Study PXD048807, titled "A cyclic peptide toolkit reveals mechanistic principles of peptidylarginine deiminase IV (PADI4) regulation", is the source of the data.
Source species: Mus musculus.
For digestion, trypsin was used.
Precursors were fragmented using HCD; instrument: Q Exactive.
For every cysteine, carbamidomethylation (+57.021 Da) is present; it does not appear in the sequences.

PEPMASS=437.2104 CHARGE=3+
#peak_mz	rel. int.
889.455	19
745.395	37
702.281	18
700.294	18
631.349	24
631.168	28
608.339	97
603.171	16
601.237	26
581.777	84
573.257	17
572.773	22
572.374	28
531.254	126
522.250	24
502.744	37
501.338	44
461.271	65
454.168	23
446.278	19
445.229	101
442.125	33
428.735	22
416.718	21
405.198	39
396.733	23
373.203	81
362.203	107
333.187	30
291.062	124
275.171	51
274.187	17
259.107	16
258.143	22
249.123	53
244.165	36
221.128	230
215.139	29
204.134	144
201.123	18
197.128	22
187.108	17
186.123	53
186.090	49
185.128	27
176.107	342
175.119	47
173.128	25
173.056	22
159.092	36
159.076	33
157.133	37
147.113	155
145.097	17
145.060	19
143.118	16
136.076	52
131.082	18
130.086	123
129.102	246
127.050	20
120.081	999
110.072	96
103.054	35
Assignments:
ion	m/z
imm(F)	120.08
y1-H2O	129.10
a2	221.13
y1	147.11
y2	204.13
y11++	531.25
y1-NH3	130.09
y4	362.20
y9++	445.23
y6	608.34
imm(H)	110.07
y12++	581.78
y7++	373.20
y5	461.27
b2	249.12
y2-H2O	186.12
y3	275.17
y7	745.40
y10++	502.74
internal TG	159.08
y11-H2O++	522.25
internal GD	173.06
y12-H2O++	572.77
y3-NH3	258.14
y8++	416.72
internal GS-H2O	127.05
y9	889.46
internal GS	145.06
b7	702.28
internal TG-CO	131.08
y2-NH3	187.11
b12-H2O++	573.26
Call: FTGDGSHFVSAGK
Match confidence: secure
Modifications: none | Elemental formula: C58H84N16O19 | Monoisotopic mass: 1308.6099 Da | Error: -0.4 ppm | Matched intensity: 71% | Cleavages seen: 12 of 12 | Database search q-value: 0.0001 | Source protein: WD repeat-containing protein 18 (Wdr18, Q4VBE8) | Residues: 129-141 | Protein's organism: Mus musculus | Measured neutral mass: 1308.609 Da